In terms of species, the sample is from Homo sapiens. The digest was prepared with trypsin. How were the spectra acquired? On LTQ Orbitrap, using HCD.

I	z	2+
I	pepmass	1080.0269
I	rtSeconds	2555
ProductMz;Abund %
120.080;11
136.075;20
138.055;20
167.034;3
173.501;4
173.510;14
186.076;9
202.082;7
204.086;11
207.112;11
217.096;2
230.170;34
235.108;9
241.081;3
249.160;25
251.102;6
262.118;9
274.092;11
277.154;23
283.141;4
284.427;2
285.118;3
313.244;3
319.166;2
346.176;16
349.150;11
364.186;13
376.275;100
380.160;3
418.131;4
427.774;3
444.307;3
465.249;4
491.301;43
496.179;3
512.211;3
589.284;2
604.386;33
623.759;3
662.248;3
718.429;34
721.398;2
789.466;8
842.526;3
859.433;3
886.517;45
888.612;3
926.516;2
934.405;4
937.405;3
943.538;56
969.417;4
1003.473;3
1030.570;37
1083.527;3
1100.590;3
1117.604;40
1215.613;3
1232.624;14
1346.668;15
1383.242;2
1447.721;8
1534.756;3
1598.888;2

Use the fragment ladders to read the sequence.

The precursor at m/z 1080.0269 with charge 2+ has a neutral mass of 2158.039 Da.

y series read C-terminus first; origin at water plus a proton (19.018):
y1 376.275: +357.257 = K(+229.16)
y2 491.301: +115.026 = D
y3 604.386: +113.085 = L/I
y4 718.429: +114.043 = N
y5 789.466: +71.037 = A
y6 886.517: +97.051 = P
y7 943.538: +57.021 = G
y8 1030.570: +87.032 = S
y9 1117.604: +87.034 = S
y10 1232.624: +115.020 = D
y11 1346.668: +114.044 = N
y12 1447.721: +101.053 = T
y13 1534.756: +87.035 = S
Gap between the last y ion and the whole peptide (MH+): 624.29 = a stretch of undetermined residues

b-ion ladder, read starting at the N-terminus, from a single proton (1.007):
b2 277.154: +276.147 = a gap that may be L/I + Y (this step gives no order)
b3 364.186: +87.032 = S

The complement of y 1534.756 lies 261.11 from b 364.186: a gap that may be F + N (this step gives no order)

What the steps support is [276.147]S[261.11]STNDSSGPANLDK[TMT6plex]; they leave the rest open. Read L as L or I.

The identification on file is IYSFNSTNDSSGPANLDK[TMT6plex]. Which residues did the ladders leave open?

276.147 Da is IY, whose residues add up to 276.147.
261.11 Da is FN, whose residues add up to 261.111.
Its calculated mass is 2158.038 Da, and the precursor gives 2158.039.

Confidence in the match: 99%
Annotated peaks:
376.275	y1 +K[TMT6plex]
491.301	y2 +D
604.386	y3 +L
718.429	y4 +N
789.466	y5 +A
886.517	y6 +P
943.538	y7 +G
1030.570	y8 +S
1117.604	y9 +S
1232.624	y10 +D
1346.668	y11 +N
1447.721	y12 +T
1534.756	y13 +S
277.154	b2 +IY
364.186	b3 +S
926.516	y7-NH3
1215.613	y10-NH3
346.176	b3-H2O
249.160	a2
202.082	internal NS
207.112	internal SF-CO
217.096	internal SF-H2O
235.108	internal SF
251.102	internal YS
262.118	internal FN
283.141	internal PAN
349.150	internal SFN
512.211	internal YSFN
120.080	F immonium
136.075	Y immonium
230.170	tag ion